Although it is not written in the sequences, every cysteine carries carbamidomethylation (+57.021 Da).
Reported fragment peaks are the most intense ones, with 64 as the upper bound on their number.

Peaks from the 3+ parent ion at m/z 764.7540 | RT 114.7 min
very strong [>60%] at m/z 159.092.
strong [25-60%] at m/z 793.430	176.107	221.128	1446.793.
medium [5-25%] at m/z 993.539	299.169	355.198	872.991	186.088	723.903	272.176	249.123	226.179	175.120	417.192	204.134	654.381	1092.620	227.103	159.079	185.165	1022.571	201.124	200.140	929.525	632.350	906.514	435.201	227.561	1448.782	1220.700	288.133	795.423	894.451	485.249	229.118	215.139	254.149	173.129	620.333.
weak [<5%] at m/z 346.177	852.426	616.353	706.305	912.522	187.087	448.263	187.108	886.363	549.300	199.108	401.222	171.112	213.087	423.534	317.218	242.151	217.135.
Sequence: FTWLANIPEKVSLPFTMLGK
Confidence in the match: 99%
Not ruled out: none
Modified residues: none
Elemental formula: C110H170N24O27S
Bonds covered: 13 of 19
Protein: Oligopeptide transporter, OPT family (MXAN_2405, Q1D9P8)
Position in protein: 224-243
Protein's organism: Myxococcus xanthus
Neutral mass: 2291.240 Da
Residues the ladder does not order: F1-T2, A5-I7, P8-E9, P14-F15, G19-K20
Peak assignments:
| m/z | ion |
|---|---|
| 204.134 | y2 |
| 317.218 | y3 |
| 448.263 | y4 |
| 549.300 | y5 |
| 793.430 | y7 |
| 906.514 | y8 |
| 993.539 | y9 |
| 1092.620 | y10 |
| 1220.700 | y11 |
| 1446.793 | y13 |
| 723.903 | y13²⁺ |
| 872.991 | y16²⁺ |
| 929.525 | y17²⁺ |
| 1022.571 | y18²⁺ |
| 249.123 | b2 |
| 435.201 | b3 |
| 187.108 | y2-NH3 |
| 417.192 | b3-H2O |
| 221.128 | a2 |
| 171.112 | internal LG |
| 173.129 | internal SL-CO |
| 186.088 | internal AN |
| 199.108 | internal PE-CO |
| 201.124 | internal SL |
| 227.103 | internal PE |
| 288.133 | internal TW |
| 299.169 | internal LAN |
| 346.177 | internal PFT |
| 355.198 | internal PEK |
| 485.249 | internal WLAN |
| 654.381 | internal PEKVSL |
| 159.092 | W immonium |

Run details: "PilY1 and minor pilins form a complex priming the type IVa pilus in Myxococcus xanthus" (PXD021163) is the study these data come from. Organism: Myxococcus xanthus DK 1622. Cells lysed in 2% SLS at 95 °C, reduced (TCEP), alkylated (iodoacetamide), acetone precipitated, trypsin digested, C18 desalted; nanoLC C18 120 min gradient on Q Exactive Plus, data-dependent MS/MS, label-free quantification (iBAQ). Sample details: strain: DK1622 derivative. Peptides were generated by digestion with trypsin.